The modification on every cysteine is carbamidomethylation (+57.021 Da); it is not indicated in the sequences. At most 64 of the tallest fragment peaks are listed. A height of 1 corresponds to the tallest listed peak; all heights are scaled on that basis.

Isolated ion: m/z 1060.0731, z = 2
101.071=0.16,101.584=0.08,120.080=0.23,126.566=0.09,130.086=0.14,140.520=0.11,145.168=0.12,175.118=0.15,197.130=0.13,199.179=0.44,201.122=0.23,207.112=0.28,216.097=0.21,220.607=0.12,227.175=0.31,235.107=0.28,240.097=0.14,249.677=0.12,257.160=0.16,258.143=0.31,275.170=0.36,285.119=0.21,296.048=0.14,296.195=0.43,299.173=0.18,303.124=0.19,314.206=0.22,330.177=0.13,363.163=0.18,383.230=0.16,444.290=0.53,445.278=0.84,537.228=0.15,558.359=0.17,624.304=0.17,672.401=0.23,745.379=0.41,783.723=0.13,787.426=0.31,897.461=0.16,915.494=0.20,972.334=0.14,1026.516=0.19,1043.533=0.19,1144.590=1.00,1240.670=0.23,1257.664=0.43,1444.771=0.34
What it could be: {"LLSFSQSVLTQQDNLGLQK": "confident, 99%"}
Mods: none | Formula: C93H155N25O31 | Monoisotopic mass: 2118.1321 Da | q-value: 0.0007 | Neutral mass: 2118.132 Da
Matched peaks: 101.071 imm(Q); 120.080 imm(F); 130.086 y1-NH3; 199.179 a2; 201.122 int LS; 207.112 int SF-CO; 216.097 int SQ; 227.175 b2; 235.107 int SF; 257.160 y2-H2O; 258.143 y2-NH3; 275.170 y2; 296.195 b3-H2O; 314.206 b3; 363.163 int FSQ; 445.278 y4; 558.359 y5; 672.401 y6; 745.379 b7-H2O; 787.426 y7; 897.461 y8-H2O; 915.494 y8; 1026.516 y9-NH3; 1043.533 y9; 1144.590 y10; 1257.664 y11

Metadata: Digestion: trypsin. Spectra were acquired on Orbitrap Fusion Lumos.